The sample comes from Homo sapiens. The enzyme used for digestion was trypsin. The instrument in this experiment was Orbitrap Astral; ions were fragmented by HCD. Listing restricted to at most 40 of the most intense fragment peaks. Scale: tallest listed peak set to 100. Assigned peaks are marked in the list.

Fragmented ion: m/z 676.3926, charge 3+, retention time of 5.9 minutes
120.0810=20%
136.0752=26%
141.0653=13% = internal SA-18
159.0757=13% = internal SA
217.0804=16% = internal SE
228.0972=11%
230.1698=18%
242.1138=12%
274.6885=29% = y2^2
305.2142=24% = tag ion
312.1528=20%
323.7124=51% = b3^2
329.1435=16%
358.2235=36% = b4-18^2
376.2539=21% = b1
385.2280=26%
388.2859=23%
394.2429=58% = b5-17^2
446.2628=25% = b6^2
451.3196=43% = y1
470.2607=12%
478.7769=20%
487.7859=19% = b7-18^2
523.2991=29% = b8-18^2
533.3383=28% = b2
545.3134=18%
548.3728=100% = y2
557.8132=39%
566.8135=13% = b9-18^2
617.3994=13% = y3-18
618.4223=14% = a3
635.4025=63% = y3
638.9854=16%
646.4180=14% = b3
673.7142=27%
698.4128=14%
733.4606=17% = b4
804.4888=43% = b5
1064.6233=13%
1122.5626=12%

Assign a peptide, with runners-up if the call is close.
* [+304.2071]-AR[+0.9840]LSASTASELSPK[+304.2071] [90%]

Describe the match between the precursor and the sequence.
The computed m/z is 676.3925; the error is therefore +0.2 ppm.